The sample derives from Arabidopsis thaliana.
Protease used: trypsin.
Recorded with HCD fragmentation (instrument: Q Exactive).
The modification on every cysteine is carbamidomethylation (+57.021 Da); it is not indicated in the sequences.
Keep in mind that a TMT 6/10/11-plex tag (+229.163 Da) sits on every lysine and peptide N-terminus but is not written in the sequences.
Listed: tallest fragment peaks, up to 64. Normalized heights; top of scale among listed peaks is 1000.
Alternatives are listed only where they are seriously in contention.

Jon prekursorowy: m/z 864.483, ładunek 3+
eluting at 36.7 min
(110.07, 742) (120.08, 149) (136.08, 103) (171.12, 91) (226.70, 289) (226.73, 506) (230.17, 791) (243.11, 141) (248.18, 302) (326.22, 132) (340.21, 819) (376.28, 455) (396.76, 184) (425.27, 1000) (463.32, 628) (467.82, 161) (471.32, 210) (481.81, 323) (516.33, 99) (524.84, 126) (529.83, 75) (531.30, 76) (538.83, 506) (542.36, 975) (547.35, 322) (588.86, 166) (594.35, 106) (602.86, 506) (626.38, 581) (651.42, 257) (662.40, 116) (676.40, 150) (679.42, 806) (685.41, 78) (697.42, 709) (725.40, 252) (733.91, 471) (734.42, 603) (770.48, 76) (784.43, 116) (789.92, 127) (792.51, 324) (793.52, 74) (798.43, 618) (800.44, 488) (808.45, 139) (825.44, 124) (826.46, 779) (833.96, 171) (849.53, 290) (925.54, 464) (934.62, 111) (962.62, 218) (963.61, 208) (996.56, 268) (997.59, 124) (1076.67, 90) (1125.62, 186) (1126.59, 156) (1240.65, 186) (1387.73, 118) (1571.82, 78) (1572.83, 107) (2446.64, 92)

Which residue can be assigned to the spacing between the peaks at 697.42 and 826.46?
The interval measures 129.04 and matches glutamate (E), residue mass 129.04.

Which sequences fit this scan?
LGAAHLGLNQFDEAVEAYSK - high

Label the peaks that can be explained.
- imm(H), 110.07
- imm(F), 120.08
- imm(Y), 136.08
- int(LG), 171.12
- whole tag, 230.17
- int(NQ), 243.11
- b5++, 340.21
- y1, 376.28
- b6++, 396.76
- b7++, 425.27
- y2, 463.32
- b3, 471.32
- b8++, 481.81
- b9-H2O++, 529.83
- b9++, 538.83
- b4, 542.36
- b10-NH3++, 594.35
- b10++, 602.86
- y3, 626.38
- a5, 651.42
- b11++, 676.40
- b5, 679.42
- y4, 697.42
- b12-NH3++, 725.40
- b12++, 733.91
- b12++ isotope, 734.42
- b13-NH3++, 789.92
- b6, 792.51
- b6 isotope, 793.52
- b13++, 798.43
- y5-H2O, 808.45
- b14-NH3++, 825.44
- y5, 826.46
- b14++, 833.96
- b7, 849.53
- y6, 925.54
- a8, 934.62
- b8, 962.62
- b8 isotope, 963.61
- b9, 1076.67
- y8, 1125.62
- y9, 1240.65
- y10, 1387.73

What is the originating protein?
Hsp70-Hsp90 organizing protein 2 (HOP2, Q5XEP2), residues 76 to 95 (other genes whose proteins hold it: 2).

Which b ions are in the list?
b3, b4, b5, b6, b7, b8, b9, b10, b11, b12, b13 and b14.

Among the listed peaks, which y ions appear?
y1, y2, y3, y4, y5, y6, y8, y9 and y10.

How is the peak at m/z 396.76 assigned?
The ion at m/z 396.76 is b6++, corresponding to the first 6 residues (LGAAHL), charge 2+.